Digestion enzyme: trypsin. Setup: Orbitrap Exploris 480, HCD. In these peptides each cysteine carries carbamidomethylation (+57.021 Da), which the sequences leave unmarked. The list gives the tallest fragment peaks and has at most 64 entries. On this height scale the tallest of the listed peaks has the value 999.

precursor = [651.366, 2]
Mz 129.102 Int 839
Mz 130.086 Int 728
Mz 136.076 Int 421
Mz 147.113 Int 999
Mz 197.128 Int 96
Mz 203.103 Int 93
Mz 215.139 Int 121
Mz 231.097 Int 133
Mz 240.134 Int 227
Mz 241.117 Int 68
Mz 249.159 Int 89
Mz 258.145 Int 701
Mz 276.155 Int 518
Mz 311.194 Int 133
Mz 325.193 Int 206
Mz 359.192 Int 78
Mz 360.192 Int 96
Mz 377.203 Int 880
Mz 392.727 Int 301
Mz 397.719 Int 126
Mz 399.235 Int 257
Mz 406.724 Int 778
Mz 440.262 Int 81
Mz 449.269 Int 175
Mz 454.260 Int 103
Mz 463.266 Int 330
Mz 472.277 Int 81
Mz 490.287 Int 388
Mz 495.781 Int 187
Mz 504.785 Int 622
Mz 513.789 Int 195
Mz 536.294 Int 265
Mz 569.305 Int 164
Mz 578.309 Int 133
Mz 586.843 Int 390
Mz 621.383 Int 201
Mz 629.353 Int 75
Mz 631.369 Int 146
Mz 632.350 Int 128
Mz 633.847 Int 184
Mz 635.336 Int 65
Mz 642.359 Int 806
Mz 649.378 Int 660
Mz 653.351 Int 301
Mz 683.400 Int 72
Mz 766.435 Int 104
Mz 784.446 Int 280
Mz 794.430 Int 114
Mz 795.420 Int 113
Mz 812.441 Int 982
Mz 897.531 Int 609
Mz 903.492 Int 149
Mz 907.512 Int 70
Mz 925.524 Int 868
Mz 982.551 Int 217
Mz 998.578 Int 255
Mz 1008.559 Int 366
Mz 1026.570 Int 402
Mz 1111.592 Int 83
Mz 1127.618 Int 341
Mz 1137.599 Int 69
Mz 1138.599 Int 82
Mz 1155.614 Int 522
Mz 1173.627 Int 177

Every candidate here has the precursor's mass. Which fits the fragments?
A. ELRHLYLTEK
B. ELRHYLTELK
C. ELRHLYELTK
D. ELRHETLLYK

A
b and y ion matches: 20 for A, 11 for B, 14 for C and 8 for D.

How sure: 99%
Fragment matches: {"147.11": "y_1", "812.44": "b_6", "377.20": "y_3", "925.52": "b_7", "129.10": "y_1-H2O", "642.36": "precursor-H2O(2+)", "406.72": "b_6(2+)", "130.09": "y_1-NH3", "258.15": "y_2-H2O", "649.38": "b_5", "504.79": "b_8-H2O(2+)", "897.53": "a_7", "1155.61": "b_9", "276.16": "y_2", "136.08": "imm(Y)", "1026.57": "b_8", "586.84": "y_9(2+)", "490.29": "y_4", "1008.56": "b_8-H2O", "1127.62": "a_9", "463.27": "b_7(2+)", "653.35": "y_5", "784.45": "a_6", "536.29": "b_4", "399.24": "b_3", "998.58": "a_8", "325.19": "b_5(2+)", "621.38": "a_5", "513.79": "b_8(2+)", "569.31": "b_9-H2O(2+)", "903.49": "y_7", "631.37": "b_5-H2O", "231.10": "int(TE)", "578.31": "b_9(2+)", "632.35": "b_5-NH3", "397.72": "b_6-H2O(2+)", "215.14": "a_2", "794.43": "b_6-H2O", "795.42": "b_6-NH3", "766.44": "y_6", "454.26": "b_7-H2O(2+)", "203.10": "int(TE-CO)", "1138.60": "b_9-NH3", "472.28": "y_4-H2O", "359.19": "y_3-H2O", "907.51": "b_7-H2O", "1137.60": "b_9-H2O", "635.34": "y_5-H2O"}